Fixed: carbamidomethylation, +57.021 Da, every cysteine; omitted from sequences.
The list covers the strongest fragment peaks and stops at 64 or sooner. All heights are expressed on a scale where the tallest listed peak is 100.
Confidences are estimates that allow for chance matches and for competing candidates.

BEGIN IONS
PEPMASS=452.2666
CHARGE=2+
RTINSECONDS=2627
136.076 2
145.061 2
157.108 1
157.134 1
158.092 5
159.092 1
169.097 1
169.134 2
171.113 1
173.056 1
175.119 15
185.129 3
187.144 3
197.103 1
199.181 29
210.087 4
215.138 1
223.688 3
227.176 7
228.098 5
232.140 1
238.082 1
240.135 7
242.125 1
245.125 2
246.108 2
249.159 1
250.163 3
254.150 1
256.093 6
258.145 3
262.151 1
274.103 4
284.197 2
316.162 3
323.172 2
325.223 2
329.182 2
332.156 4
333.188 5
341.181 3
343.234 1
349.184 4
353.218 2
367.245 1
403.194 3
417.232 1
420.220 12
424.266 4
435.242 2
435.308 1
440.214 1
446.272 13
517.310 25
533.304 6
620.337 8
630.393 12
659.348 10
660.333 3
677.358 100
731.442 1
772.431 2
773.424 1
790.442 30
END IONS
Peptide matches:
- ILGSLASSR, 99%
Modifications: none
Cleavages seen: 8 of 8
Source protein: Aminopeptidase (KK1_040231, A0A151R7C2)
Location: 737-745
Protein's organism: Cajanus cajan
Observed mass: 902.519 Da
Residues the ladder does not order: none
Matched peaks: 677.36: y7, 790.44: y8, 199.18: a2, 175.12: y1, 420.22: y4, 659.35: y7-H2O, 620.34: y6, 240.14: internal LGS-H2O, 227.18: b2, 533.30: y5, 228.10: internal ASS-H2O, 158.09: y1-NH3, 349.18: y3, 332.16: y3-NH3, 660.33: y7-NH3, 258.15: internal LGS, 403.19: y4-NH3, 185.13: internal LA, 353.22: b4-H2O, 245.13: y2-NH3, 772.43: y8-H2O, 329.18: internal GSLA, 246.11: internal ASS, 284.20: b3, 145.06: internal GS, 157.13: internal LA-CO, 157.11: y1-H2O, 262.15: y2, 171.11: internal LG

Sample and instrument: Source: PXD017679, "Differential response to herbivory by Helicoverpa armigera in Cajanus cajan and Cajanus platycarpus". This one is from Cajanus cajan. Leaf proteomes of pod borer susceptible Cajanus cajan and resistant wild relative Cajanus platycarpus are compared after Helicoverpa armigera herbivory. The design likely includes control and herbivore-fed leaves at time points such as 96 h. The sample: material: leaf. enzyme=trypsin. Acquired on Q Exactive HF.